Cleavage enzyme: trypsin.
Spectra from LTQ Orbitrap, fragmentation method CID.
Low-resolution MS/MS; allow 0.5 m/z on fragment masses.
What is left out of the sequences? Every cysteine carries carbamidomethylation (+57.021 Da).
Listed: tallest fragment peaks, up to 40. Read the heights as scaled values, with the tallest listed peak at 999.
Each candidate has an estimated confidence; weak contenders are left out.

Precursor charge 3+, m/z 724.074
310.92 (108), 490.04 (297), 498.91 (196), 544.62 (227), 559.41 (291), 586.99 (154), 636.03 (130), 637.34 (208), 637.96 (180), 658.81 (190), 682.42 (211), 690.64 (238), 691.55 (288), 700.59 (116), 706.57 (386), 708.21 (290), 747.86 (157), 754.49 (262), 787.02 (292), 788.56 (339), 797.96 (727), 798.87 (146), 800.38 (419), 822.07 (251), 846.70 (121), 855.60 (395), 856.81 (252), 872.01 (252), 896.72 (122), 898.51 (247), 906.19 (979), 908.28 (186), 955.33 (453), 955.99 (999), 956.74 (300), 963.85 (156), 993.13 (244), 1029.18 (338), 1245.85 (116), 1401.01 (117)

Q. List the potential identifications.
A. IFVTDTILRDAHQSLLATR (confident, 99%)

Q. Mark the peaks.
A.
955.99 → y17++
906.19 → y16++
797.96 → y14++
855.60 → y15++
788.56 → y7
1029.18 → y18++
498.91 → y9++ or y13+++
1245.85 → b11

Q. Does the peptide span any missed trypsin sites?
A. 1, after R9.

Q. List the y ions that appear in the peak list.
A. y7, y14, y15, y16, y17 and y18.

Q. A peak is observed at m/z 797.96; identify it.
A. At m/z 797.96: y14++, corresponding to the last 14 residues (TILRDAHQSLLATR), charge 2+.